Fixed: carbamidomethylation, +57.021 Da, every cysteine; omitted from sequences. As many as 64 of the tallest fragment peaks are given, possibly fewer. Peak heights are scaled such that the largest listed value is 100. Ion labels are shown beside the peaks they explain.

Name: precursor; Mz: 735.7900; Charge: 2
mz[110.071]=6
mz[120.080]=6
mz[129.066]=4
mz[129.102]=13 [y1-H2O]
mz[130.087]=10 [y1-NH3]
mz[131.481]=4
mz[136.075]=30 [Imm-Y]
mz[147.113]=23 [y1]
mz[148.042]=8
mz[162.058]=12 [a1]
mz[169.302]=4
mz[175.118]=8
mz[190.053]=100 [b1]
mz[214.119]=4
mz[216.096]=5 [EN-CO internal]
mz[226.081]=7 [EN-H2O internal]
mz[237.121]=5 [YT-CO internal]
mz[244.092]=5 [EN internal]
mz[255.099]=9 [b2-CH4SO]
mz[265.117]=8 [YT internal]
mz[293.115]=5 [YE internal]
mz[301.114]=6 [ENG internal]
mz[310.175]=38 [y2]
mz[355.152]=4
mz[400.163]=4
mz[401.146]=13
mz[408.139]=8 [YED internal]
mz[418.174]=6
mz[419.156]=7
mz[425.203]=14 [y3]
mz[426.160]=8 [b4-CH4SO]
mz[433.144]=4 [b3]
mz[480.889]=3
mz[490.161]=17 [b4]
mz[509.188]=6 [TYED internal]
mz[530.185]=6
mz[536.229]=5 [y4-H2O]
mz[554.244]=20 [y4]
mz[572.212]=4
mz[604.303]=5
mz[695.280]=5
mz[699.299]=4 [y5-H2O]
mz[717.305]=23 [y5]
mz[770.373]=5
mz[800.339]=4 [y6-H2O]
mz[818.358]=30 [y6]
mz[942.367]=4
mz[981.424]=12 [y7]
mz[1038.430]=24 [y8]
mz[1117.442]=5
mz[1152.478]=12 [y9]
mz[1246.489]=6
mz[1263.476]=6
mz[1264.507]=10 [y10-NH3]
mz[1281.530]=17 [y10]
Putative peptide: (ac)-M(ox)ENGYTYEDYK (prob. 99%)
Mods: acetylation on the N-terminus and oxidation on M1
Formula: C64H87N13O25S
Monoisotopic mass: 1469.5657 Da
Mass error: -0.2 ppm
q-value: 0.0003
Protein's organism: Homo sapiens
Precursor neutral mass: 1469.565 Da
Order not shown by the fragments: none

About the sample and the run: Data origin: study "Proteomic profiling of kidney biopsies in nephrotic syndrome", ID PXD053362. Taxonomy: Homo sapiens. Sample details: material: laser-microdissected kidney biopsy tissue (FFPE); clinical group: idiopathic nephrotic syndrome. Protein cleavage by trypsin. Recorded with HCD fragmentation (instrument: Orbitrap Exploris 480).